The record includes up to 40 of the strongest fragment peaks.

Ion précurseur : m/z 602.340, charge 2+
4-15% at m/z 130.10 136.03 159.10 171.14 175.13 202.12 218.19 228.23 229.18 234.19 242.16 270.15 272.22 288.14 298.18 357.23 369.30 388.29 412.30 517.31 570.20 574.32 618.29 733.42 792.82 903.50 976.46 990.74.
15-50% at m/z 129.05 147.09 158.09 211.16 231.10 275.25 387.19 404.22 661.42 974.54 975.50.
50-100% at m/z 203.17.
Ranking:
1. (ac)-SVSNLSWLKK | high
PTMs: acetylation on the N-terminus | Elemental formula: C55H90N14O16 | Calculated monoisotopic mass: 1202.6659 Da | Share of listed intensity explained: 34% | Bonds covered: 6 of 9 | Protein match: Oxidation resistance protein 1 (Oxr1, Q4KMM3) | Position in protein: 2-11 | Order not fixed by the main ion series: S1-V2, S3-L5
Matched peaks: {"y1-H2O": 129.05, "b2-H2O": 211.16, "y8": 975.50, "y5": 661.42, "y2": 275.25, "y1": 147.09, "y8 isotope": 976.46, "y3": 388.29, "b3-H2O": 298.18, "b2": 229.18, "W immonium": 159.10, "y4": 574.32, "a3": 288.14}

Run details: Organism: Mus musculus. Instrument used: Orbitrap Fusion Lumos. The fragment scans are low resolution (about ±0.5 m/z).